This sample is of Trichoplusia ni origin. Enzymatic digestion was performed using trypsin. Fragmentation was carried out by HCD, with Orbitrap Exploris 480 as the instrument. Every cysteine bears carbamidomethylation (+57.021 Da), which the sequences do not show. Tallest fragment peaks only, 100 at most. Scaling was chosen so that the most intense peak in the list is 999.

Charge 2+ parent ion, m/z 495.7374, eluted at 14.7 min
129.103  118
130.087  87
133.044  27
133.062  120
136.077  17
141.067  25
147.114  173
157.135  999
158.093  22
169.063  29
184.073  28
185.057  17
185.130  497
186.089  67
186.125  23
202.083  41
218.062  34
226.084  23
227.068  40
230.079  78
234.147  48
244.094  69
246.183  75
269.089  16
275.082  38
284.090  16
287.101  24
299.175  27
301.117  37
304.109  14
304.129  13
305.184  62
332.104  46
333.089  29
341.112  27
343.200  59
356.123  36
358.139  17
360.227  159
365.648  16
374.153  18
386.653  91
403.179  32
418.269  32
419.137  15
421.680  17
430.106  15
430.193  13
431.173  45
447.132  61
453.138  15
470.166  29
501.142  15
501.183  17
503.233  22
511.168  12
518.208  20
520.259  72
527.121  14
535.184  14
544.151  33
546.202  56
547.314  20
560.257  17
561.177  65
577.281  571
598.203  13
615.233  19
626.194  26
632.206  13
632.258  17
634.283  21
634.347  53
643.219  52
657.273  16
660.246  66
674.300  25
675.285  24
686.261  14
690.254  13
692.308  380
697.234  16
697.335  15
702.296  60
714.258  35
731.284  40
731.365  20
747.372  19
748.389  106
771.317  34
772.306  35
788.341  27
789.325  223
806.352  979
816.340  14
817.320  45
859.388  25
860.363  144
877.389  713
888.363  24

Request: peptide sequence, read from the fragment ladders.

For the precursor at m/z 495.7374 in charge state 2+, the neutral mass is 989.460 Da.

Reading the y ions from the C-terminus, with water plus a proton (19.018) as the start:
y1 147.114: +128.096 = K
y2 246.183: +99.069 = V
y3 360.227: +114.044 = N
y4 520.259: +160.032 = C(+57.02)
y5 577.281: +57.022 = G
y6 692.308: +115.027 = D
y7 806.352: +114.044 = N
y8 877.389: +71.037 = A
MH+ minus the last y ion: 113.08 = L/I

b series, read from the N-terminus, starting from a proton (1.007):
b2 185.130: +184.123 = a gap, perhaps A + L/I
b3 299.175: +114.045 = N

The peptide assignment is LANDGCNVK, for which the calculated mass is 989.460 Da. The steps do not tell L from I, so the letters chosen there are not shown by the ladders.

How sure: 99%
Assigned peaks:
129.10 → y1-H2O
130.09 → y1-NH3
133.04 → Imm-C(cam)
147.11 → y1
157.14 → a2
158.09 → internal AN-CO
185.13 → b2
186.09 → internal AN
202.08 → internal ND-CO
218.06 → internal GC
230.08 → internal ND
246.18 → y2
275.08 → internal CN
287.10 → internal NDG
299.18 → b3
301.12 → internal AND
332.10 → internal GCN
333.09 → internal DGC
343.20 → y3-NH3
358.14 → internal ANDG
360.23 → y3
374.15 → internal CNV
430.19 → y8-H2O^2+
431.17 → internal GCNV
447.13 → internal NDGC
503.23 → y4-NH3
520.26 → y4
560.26 → y5-NH3
577.28 → y5
674.30 → y6-H2O
675.29 → y6-NH3
692.31 → y6
788.34 → y7-H2O
789.33 → y7-NH3
806.35 → y7
860.36 → y8-NH3
877.39 → y8